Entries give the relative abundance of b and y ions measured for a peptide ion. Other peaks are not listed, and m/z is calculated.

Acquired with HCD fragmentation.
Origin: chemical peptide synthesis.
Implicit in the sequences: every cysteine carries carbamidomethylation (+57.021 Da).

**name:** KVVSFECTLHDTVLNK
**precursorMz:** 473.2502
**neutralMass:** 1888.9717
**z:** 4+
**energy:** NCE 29
mz  int  Ion
147.113  58  y1
228.171  7  b2
261.156  59  y2
327.239  36  b3
374.240  39  y3
400.873  4  y10^3
413.725  43  y7^2
414.271  84  b4
470.267  20  y8^2
520.790  58  y9^2
561.340  100  b5
574.356  16  y5
600.806  100  y10^2
601.305  86  b10^2
665.327  34  y11^2
689.383  40  y6
690.382  36  b6
826.442  46  y7
939.526  4  y8

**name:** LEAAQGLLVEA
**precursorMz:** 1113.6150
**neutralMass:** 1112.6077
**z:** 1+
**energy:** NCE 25
mz  int  Ion
243.134  4  b2
314.171  8  b3
318.166  3  y3
385.208  7  b4
431.250  3  y4
513.267  20  b5
544.334  2  y5
570.288  29  b6
601.356  6  y6
683.372  93  b7
729.414  17  y7
796.456  100  b8
800.451  6  y8
871.488  3  y9
895.525  94  b9
1024.567  38  b10

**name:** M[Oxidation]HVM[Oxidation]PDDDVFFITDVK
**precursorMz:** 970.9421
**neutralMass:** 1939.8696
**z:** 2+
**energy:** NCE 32
mz  int  Ion
147.113  30  y1
246.181  61  y2
285.102  100  b2
361.208  19  y3
384.170  87  b3
462.256  53  y4
531.205  51  b4
575.340  26  y5
610.242  7  b10^2
683.776  4  b11^2
722.408  16  y6
869.477  19  y7
968.545  6  y8
973.339  6  b8
1072.407  30  b9
1083.572  5  y9
1219.476  19  b10
1366.544  7  b11
1410.679  44  y12
1557.714  6  y13

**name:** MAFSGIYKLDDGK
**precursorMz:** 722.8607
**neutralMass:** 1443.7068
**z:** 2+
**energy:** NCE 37
mz  int  Ion
147.113  23  y1
203.085  100  b2
204.134  65  y2
319.161  29  y3
350.153  19  b3
434.188  28  y4
504.772  5  y9^2
547.272  61  y5
548.288  26  y10^2
621.822  10  y11^2
657.340  15  y12^2
675.367  44  y6
838.430  70  y7
951.515  12  y8
1008.536  27  y9
1095.568  46  y10
1241.587  6  b11
1242.636  16  y11

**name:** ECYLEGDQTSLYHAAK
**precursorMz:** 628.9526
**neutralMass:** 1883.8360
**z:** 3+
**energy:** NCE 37
mz  int  Ion
147.113  55  y1
213.627  6  y4^2
218.150  36  y2
289.187  79  y3
290.081  77  b2
295.158  6  y5^2
426.246  94  y4
453.144  29  b3
566.228  14  b4
589.309  98  y5
660.315  8  y12^2
702.393  53  y6
789.425  100  y7
890.473  73  y8
1018.532  9  y9
1133.559  8  y10
1190.580  26  y11
1319.623  14  y12

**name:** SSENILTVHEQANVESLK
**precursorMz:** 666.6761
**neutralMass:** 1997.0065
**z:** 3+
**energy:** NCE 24
mz  int  Ion
147.113  2  y1
175.071  15  b2
304.114  4  b3
347.229  2  y3
418.157  10  b4
476.271  1  y4
531.241  12  b5
577.794  13  y10^2
627.328  11  y11^2
644.325  2  b6
655.323  7  b12^2
677.852  42  y12^2
689.383  2  y6
734.394  100  y13^2
760.420  3  y7
790.936  25  y14^2
847.957  38  y15^2
888.479  3  y8
912.479  25  y16^2
955.995  3  y17^2
1017.521  4  y9
1154.580  3  y10

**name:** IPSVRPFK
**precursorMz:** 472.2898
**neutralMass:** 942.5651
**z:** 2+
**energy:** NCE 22
mz  int  Ion
211.144  5  b2
367.221  3  y6^2
415.748  100  y7^2
733.436  12  y6
830.488  10  y7

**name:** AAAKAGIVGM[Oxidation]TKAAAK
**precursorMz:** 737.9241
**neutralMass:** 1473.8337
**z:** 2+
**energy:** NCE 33
mz  int  Ion
143.081  42  b2
147.113  28  y1
214.119  23  b3
218.150  27  y2
289.187  30  y3
342.214  55  b4
360.224  34  y4
413.251  100  b5
470.272  34  b6
488.319  22  y5
558.316  5  b12^2
567.321  10  y12^2
583.356  54  b7
589.367  21  y6
593.834  14  b13^2
629.353  11  b14^2
631.368  54  y13^2
664.871  13  b15^2
666.887  34  y14^2
682.425  42  b8
702.406  8  y15^2
736.402  5  y7
739.446  8  b9
793.424  69  y8
892.492  72  y9
987.529  15  b11
1005.576  21  y10
1062.598  94  y11
1133.635  99  y12
1261.730  8  y13

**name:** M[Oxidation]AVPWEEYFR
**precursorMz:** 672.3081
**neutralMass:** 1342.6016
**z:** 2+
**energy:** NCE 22
mz  int  Ion
219.080  20  b2
318.148  67  b3
513.738  11  y7^2
563.272  7  y8^2
614.293  1  y4
743.336  1  y5
929.415  2  y6
1026.468  100  y7
1125.536  5  y8

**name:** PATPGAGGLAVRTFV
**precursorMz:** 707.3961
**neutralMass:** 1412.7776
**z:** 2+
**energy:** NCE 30
mz  int  Ion
118.086  1  y1
169.097  53  b2
265.155  3  y2
270.145  57  b3
424.219  1  b5
495.256  4  b6
522.303  6  y4
572.827  100  y12^2
621.372  5  y5
623.351  33  y13^2
648.857  3  b14^2
692.409  12  y6
805.493  4  y7
862.515  8  y8
919.536  23  y9
990.573  10  y10
1047.595  18  y11
1048.590  8  b12
1144.647  89  y12
1245.695  10  y13
1316.732  5  y14

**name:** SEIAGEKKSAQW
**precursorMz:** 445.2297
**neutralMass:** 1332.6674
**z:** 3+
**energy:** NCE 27
mz  int  Ion
205.097  12  y1
217.082  35  b2
330.166  5  b3
333.156  1  y2
401.203  2  b4
467.243  11  y8^2
502.762  37  y9^2
559.304  100  y10^2
565.296  2  b11^2
619.320  2  y5
623.825  20  y11^2
747.415  3  y6
933.479  5  y8
1004.516  3  y9

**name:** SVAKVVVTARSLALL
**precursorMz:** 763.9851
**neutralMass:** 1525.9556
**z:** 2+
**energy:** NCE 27
mz  int  Ion
132.102  5  y1
187.108  14  b2
245.186  10  y2
258.145  9  b3
316.223  1  y3
386.240  21  b4
485.308  54  b5
506.319  2  b10^2
549.835  4  b11^2
584.377  28  b6
606.377  18  b12^2
635.416  19  y12^2
641.896  43  b13^2
670.935  16  y13^2
672.440  6  y6
683.445  14  b7
698.438  53  b14^2
743.477  14  y7
784.493  3  b8
844.525  35  y8
855.530  2  b9
943.594  56  y9
1011.631  3  b10
1042.662  100  y10
1141.730  67  y11
1211.747  4  b12
1269.825  6  y12
1282.784  8  b13
1340.862  7  y13

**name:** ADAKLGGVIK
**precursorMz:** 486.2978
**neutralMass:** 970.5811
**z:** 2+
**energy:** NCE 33
mz  int  Ion
147.113  59  y1
187.071  25  b2
258.108  6  b3
260.197  31  y2
357.747  20  y7^2
359.265  2  y3
386.203  5  b4
393.266  43  y8^2
416.287  5  y4
450.779  19  y9^2
473.308  50  y5
499.287  15  b5
556.309  3  b6
586.392  100  y6
613.330  15  b7
712.399  33  b8
714.487  25  y7
785.524  20  y8
825.483  7  b9
900.551  5  y9